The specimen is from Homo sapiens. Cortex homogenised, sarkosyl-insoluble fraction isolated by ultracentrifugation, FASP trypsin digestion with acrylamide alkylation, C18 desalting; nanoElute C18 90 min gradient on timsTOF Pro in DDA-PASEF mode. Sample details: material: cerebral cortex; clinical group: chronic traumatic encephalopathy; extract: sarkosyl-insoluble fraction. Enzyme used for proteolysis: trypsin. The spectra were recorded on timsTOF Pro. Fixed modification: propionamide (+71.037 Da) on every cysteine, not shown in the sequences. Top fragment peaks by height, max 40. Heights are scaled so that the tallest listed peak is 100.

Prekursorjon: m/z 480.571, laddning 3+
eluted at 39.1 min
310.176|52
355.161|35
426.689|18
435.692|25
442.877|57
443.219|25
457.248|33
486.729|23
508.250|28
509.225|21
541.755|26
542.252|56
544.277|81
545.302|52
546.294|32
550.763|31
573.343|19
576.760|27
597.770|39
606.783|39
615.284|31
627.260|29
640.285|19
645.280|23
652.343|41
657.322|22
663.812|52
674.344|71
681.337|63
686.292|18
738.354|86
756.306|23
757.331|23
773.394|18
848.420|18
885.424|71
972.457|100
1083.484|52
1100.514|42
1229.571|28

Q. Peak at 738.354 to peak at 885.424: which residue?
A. With a residue mass of 147.068, phenylalanine (F) matches the gap of 147.070.

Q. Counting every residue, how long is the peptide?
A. The peptide has 12 residues.

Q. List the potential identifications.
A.
* IPEQSFGHSFYK: 99%

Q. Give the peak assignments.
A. 310.176 y2+ | 355.161 internal-PEQ | 442.877 y11+++ | 443.219 y7++ | 457.248 y3+ | 486.729 y8++ | 541.755 y9-H2O++ | 542.252 y9-NH3++ | 544.277 y4+ | 550.763 y9++ | 615.284 y10++ | 663.812 y11++ | 681.337 y5+ | 738.354 y6+ | 885.424 y7+ | 972.457 y8+ | 1083.484 y9-NH3+ | 1100.514 y9+ | 1229.571 y10+